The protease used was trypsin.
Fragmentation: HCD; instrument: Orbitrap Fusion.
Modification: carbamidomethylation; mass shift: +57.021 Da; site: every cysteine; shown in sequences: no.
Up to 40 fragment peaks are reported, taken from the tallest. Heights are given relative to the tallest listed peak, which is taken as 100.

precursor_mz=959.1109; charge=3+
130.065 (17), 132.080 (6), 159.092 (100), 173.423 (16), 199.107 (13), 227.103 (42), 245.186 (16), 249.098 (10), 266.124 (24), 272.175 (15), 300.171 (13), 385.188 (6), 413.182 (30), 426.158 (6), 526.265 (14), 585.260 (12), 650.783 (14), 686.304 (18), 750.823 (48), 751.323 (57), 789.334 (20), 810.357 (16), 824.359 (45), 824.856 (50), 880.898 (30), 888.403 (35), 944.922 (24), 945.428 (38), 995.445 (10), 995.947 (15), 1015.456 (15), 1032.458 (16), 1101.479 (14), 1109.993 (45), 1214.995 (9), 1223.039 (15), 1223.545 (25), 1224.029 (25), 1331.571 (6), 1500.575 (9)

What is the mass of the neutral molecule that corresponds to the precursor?
Result 2874.311 Da; calc: (m/z − 1.00728) × 3.

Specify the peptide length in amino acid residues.
Its length is 25 residues.

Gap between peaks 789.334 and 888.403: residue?
The interval measures 99.069 and matches valine (V), residue mass 99.068.

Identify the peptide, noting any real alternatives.
HQCSYLVGSHMAEFLQTGGDPEWLL (secure, 99%)

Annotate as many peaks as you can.
159.092,Imm-W
199.107,int PE-CO
227.103,int PE
245.186,y2
249.098,b2-NH3
266.124,b2
272.175,int WL-CO
300.171,int WL
413.182,int PEW
426.158,b3
526.265,int PEWL
585.260,b10 2+
650.783,b11 2+
686.304,b12 2+
750.823,b13 2+
751.323,b13 2+ isotope
789.334,b6
824.359,b14 2+
824.856,b14 2+ isotope
880.898,b15 2+
888.403,b7
944.922,b16 2+
945.428,b8
995.445,b17 2+
995.947,b17 2+ isotope
1015.456,b18-NH3 2+
1032.458,b9
1101.479,b20-NH3 2+
1109.993,b20 2+
1223.039,b22 2+
1223.545,b22 2+ isotope